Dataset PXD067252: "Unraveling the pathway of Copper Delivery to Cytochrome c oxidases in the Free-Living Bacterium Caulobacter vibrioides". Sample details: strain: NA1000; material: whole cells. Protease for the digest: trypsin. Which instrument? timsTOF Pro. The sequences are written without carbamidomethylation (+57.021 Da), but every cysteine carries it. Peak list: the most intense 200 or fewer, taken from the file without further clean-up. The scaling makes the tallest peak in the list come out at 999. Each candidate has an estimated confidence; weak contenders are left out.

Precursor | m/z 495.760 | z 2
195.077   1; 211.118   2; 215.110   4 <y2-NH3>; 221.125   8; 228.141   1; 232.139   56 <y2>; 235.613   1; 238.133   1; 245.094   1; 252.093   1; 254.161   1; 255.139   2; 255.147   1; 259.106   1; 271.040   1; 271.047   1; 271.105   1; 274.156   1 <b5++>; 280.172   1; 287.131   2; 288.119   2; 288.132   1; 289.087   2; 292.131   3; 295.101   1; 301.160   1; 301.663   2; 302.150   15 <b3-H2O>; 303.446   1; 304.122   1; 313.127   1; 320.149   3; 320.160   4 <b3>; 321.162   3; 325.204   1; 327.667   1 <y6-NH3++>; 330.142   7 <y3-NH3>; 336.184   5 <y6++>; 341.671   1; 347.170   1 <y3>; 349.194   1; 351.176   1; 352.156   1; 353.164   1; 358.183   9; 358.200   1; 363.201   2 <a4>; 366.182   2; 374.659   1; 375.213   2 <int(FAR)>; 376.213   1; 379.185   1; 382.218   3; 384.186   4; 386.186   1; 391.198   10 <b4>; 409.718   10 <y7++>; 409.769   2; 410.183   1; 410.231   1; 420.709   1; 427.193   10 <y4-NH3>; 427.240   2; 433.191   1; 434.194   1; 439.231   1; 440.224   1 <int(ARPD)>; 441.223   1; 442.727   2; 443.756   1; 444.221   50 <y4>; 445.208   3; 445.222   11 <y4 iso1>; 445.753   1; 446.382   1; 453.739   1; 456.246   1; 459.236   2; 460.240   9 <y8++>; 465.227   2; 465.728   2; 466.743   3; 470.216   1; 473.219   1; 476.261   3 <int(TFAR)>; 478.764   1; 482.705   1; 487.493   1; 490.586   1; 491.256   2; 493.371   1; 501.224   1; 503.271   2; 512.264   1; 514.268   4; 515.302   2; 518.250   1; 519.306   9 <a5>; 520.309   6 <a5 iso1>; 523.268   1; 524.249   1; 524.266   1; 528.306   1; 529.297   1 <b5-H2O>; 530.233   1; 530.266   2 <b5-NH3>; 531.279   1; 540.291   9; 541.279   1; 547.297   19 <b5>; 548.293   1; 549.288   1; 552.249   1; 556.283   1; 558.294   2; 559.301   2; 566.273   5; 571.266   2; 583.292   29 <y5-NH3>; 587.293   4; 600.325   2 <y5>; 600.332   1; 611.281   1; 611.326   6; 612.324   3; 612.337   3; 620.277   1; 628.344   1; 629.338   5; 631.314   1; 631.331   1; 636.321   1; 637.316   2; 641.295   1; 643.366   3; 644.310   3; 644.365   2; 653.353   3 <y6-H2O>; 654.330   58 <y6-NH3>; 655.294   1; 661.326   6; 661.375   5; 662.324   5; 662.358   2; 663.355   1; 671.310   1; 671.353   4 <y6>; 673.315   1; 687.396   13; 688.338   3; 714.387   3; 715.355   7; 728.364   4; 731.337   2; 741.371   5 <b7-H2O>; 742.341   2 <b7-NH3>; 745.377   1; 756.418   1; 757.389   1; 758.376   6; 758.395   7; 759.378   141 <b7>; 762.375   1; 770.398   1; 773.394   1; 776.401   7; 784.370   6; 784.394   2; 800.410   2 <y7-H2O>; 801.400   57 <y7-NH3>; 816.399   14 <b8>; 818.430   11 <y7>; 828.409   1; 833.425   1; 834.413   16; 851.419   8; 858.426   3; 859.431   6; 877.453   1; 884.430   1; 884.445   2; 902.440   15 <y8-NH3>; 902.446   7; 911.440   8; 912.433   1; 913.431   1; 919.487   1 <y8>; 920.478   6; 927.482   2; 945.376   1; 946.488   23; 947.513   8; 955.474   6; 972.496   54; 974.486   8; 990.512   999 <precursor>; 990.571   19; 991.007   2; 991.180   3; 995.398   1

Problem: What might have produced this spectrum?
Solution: ATFARPDGR
Reliability: confident
Other contenders: none found

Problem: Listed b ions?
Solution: b3, b4, b5, b7 and b8.

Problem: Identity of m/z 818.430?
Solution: What appears at m/z 818.430 is y7, namely the last 7 residues (FARPDGR), charge 1+.

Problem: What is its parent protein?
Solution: LPS-assembly protein LptD (lptD, A0A0H3CA88), residues 623 to 631.

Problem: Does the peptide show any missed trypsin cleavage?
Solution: No.